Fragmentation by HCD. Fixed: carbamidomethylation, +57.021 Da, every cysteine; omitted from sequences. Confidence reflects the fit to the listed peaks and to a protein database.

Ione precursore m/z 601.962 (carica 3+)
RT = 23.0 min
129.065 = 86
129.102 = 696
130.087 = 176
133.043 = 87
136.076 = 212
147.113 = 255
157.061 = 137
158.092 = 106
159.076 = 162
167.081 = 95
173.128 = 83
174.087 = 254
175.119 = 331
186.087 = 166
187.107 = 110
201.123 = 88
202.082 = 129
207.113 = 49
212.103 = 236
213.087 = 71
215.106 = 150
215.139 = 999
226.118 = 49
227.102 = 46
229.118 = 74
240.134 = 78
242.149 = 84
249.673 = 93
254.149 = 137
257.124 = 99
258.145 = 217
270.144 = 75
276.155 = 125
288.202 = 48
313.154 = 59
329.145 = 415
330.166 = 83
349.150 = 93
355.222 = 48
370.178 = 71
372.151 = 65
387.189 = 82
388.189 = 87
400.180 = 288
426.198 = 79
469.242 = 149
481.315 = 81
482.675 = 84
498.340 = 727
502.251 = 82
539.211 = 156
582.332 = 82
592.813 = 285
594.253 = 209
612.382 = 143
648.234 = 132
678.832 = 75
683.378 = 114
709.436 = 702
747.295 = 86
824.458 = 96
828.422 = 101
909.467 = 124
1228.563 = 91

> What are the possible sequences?
NSFVKDCEDPNPLIR
Conf.: very strong

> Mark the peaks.
498.340 y4 | 709.436 y6 | 175.119 y1 | 174.087 a2 | 612.382 y5 | 202.082 b2 | 158.092 y1-NH3 | 824.458 y7 | 349.150 b3 | 249.673 y4^2 | 1228.563 y10 | 133.043 imm C(cam) | 481.315 y4-NH3 | 678.832 y11^2 | 355.222 y6^2 | 288.202 y2

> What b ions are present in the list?
b2 and b3.